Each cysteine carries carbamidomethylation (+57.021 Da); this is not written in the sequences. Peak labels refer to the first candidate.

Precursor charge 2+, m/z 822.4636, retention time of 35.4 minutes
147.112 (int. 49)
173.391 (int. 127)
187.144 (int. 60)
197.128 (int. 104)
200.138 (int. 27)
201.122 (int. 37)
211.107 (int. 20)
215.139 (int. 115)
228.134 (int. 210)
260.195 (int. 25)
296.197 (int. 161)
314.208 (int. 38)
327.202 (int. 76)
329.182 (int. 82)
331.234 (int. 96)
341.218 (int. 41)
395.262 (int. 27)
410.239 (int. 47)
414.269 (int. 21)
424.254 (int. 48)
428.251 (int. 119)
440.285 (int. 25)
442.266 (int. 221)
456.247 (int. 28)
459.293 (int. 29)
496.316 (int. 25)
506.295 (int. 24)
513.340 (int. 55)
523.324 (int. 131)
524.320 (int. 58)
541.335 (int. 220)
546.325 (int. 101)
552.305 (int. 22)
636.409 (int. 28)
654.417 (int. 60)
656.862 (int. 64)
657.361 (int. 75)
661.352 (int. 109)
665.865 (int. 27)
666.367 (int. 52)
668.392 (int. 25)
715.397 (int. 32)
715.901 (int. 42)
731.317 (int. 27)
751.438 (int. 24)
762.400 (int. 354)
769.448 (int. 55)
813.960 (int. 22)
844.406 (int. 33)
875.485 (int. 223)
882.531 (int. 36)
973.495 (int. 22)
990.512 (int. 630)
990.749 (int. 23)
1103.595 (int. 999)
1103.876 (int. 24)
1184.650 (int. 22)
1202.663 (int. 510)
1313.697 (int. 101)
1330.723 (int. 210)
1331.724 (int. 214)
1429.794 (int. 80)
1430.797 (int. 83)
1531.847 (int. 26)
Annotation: 147.112: y(1); 187.144: a(2); 197.128: b(2)-H2O; 200.138: internal VQ-CO; 201.122: internal TV; 215.139: b(2); 228.134: internal VQ; 260.195: y(2); 296.197: b(3)-H2O; 314.208: b(3); 327.202: internal VQV; 329.182: internal TVQ; 331.234: y(3); 341.218: internal QVL; 414.269: a(4); 424.254: b(4)-H2O; 428.251: internal TVQV; 440.285: internal VQVL; 442.266: b(4); 456.247: internal QVLD; 459.293: y(4); 513.340: a(5); 523.324: b(5)-H2O; 541.335: b(5); 546.325: y(5); 552.305: y(10)²⁺; 636.409: b(6)-H2O; 654.417: b(6); 656.862: y(12)-H2O²⁺; 657.361: y(12)-H2O²⁺ M+1; 661.352: y(6); 665.865: y(12)²⁺; 715.397: y(13)²⁺; 715.901: y(13)²⁺ M+1; 751.438: b(7)-H2O; 762.400: y(7); 769.448: b(7); 875.485: y(8); 882.531: b(8); 990.512: y(9); 1103.595: y(10); 1184.650: y(11)-H2O; 1202.663: y(11); 1313.697: b(12); 1330.723: y(12); 1331.724: y(12) M+1; 1429.794: y(13); 1430.797: y(13) M+1
Proposed sequence: ITVQVLDITDSQAIK (prob. 99%)
Modified residues: none
Chemical formula: C72H126N18O25
Calculated mass: 1642.9142 Da
Cleavages seen: 13 of 14
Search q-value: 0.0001
Protein: NADP-dependent 3-hydroxy acid dehydrogenase YdfG (ydfG, A0A0D8FRX9)
Position in protein: 49-63
Species: Ferrimicrobium acidiphilum
Precursor neutral mass: 1642.913 Da

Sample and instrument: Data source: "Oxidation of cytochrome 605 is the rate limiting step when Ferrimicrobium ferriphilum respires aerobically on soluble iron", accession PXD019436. Sample origin: Ferrimicrobium acidiphilum DSM 19497. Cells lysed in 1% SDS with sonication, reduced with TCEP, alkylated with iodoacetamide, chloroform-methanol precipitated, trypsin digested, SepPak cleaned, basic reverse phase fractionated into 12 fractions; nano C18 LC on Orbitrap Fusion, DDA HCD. Sample details: run type: fraction series; strain: DSM 19497; material: cells; fraction: basic reverse phase fraction 11. Protease used: trypsin. Acquired on Orbitrap Fusion with HCD.